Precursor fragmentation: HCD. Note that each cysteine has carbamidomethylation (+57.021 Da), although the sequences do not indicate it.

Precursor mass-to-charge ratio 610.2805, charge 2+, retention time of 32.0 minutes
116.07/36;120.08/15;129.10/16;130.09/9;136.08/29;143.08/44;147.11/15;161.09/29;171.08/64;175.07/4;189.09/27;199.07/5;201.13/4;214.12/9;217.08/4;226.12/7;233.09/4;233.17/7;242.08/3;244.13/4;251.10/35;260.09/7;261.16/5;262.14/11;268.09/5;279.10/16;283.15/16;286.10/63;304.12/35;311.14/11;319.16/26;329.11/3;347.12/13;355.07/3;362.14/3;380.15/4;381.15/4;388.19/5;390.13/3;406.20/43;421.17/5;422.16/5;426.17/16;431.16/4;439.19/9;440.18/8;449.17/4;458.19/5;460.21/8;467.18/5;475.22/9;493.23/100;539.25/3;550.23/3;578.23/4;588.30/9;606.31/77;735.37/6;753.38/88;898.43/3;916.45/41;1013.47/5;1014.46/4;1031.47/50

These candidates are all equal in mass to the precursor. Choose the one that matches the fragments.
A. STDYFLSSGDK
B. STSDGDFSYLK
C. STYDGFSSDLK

Candidate A. The b and y ions that match come to 12 for A, 3 for B and 5 for C.

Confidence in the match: 99%
Peak labels: Imm-F (120.08), y1-H2O (129.10), y1-NH3 (130.09), Imm-Y (136.08), y1 (147.11), a2 (161.09), b2-H2O (171.08), internal-SS (175.07), b2 (189.09), internal-TD-H2O (199.07), internal-LS (201.13), internal-TD (217.08), internal-FL-CO (233.17), internal-SGD-H2O (242.08), y2-H2O (244.13), internal-DY-CO (251.10), internal-SGD (260.09), internal-FL (261.16), y2 (262.14), internal-DY (279.10), internal-YF-CO (283.15), b3-H2O (286.10), b3 (304.12), internal-YF (311.14), y3 (319.16), internal-SSGD (347.12), y4-H2O (388.19), y4 (406.20), internal-DYF (426.17), a4 (439.19), b4-H2O (449.17), b4 (467.18), y5-H2O (475.22), y5 (493.23), internal-DYFL (539.25), y6-H2O (588.30), y6 (606.31), y7-H2O (735.37), y7 (753.38), y8-H2O (898.43), y8 (916.45), y9-H2O (1013.47), y9-NH3 (1014.46), y9 (1031.47)